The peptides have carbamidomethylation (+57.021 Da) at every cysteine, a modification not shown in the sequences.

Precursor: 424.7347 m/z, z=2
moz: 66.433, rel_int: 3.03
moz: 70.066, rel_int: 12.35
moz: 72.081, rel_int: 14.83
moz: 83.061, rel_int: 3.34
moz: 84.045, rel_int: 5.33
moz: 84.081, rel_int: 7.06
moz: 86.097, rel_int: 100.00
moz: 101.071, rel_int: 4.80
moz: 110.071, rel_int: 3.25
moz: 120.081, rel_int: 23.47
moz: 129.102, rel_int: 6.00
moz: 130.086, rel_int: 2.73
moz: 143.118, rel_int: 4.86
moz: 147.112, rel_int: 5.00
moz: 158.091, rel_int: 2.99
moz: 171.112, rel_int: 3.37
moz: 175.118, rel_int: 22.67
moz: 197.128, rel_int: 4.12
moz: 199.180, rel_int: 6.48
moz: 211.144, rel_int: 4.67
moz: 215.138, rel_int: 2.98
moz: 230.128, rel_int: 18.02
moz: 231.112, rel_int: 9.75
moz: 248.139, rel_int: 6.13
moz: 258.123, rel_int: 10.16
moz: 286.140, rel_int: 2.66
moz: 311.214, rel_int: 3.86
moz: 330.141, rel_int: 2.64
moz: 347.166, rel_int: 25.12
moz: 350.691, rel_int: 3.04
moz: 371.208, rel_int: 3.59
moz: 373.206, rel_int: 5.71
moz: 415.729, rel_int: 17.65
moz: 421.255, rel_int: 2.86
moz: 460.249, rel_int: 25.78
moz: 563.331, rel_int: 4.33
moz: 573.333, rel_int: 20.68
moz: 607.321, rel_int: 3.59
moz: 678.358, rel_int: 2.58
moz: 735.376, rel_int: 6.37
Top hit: QFLLGDR, 98%
Modified residues: none; Mass error: -0.4 ppm; Explained intensity: 67%; Cleavages seen: 4 of 6; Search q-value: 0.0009
Matched peaks:
| m/z | ion |
|---|---|
| 86.10 | L/I immonium |
| 460.25 | y4 |
| 347.17 | y3 |
| 120.08 | F immonium |
| 175.12 | y1 |
| 573.33 | y5 |
| 415.73 | precursor-H2O^2+ |
| 258.12 | b2-H2O |
| 248.14 | a2 |
| 84.05 | Q-NH3 immonium |
| 143.12 | int. LG-CO |
| 101.07 | a1 |
| 371.21 | b3-H2O |
| 171.11 | int. LG |
| 158.09 | y1-NH3 |
| 286.14 | int. LGD |
| 330.14 | y3-NH3 |

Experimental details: Biological source: Mus musculus. Sample conditions: strain: Pkd1 flox/flox; Pax8rtTA; TetOCre; material: primary kidney cell culture; extract: anti-Anks3 immunoprecipitate, 75 kDa gel band. Digestion protease: trypsin. The measurements were made on Q Exactive Plus.